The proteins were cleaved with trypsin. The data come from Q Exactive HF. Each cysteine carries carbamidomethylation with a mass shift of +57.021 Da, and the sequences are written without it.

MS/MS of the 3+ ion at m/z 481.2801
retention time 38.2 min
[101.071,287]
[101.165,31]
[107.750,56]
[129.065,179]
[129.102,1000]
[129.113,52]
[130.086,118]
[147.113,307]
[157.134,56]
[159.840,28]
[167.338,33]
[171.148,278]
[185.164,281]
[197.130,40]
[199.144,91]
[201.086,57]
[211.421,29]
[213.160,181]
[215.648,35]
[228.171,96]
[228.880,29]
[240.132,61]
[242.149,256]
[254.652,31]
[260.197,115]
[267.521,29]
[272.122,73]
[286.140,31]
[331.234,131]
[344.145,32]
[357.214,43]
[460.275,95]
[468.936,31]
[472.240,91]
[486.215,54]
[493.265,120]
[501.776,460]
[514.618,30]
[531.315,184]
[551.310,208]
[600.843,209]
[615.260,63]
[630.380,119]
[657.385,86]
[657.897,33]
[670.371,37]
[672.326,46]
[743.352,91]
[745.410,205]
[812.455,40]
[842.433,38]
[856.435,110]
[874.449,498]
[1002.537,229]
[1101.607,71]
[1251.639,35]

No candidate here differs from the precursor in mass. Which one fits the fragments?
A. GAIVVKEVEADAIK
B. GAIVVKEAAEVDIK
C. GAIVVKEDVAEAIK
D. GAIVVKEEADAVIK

Answer: C
Ion types: b and y; matched: 13 for A, 12 for B, 17 for C and 12 for D.

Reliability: almost certain
Fragment annotation:
ion	m/z
a2+	101.071
b2+	129.065
y1-H2O+	129.102
y1-NH3+	130.086
y1+	147.113
int(VV-CO)	171.148
int(IV-CO)	185.164
int(VV)	199.144
int(AE)	201.086
int(IV)	213.160
int(VK)	228.171
b3+	242.149
y2+	260.197
int(AEA)	272.122
int(DVA)	286.140
y3+	331.234
int(EDV)	344.145
int(VKE)	357.214
y4+	460.275
int(VKED)	472.240
y9-NH3++	493.265
y9++	501.776
y5+	531.315
y10++	551.310
y11++	600.843
y6+	630.380
y12++	657.385
y7+	745.410
b8+	812.455
y8-H2O+	856.435
y8+	874.449
y9+	1002.537
y10+	1101.607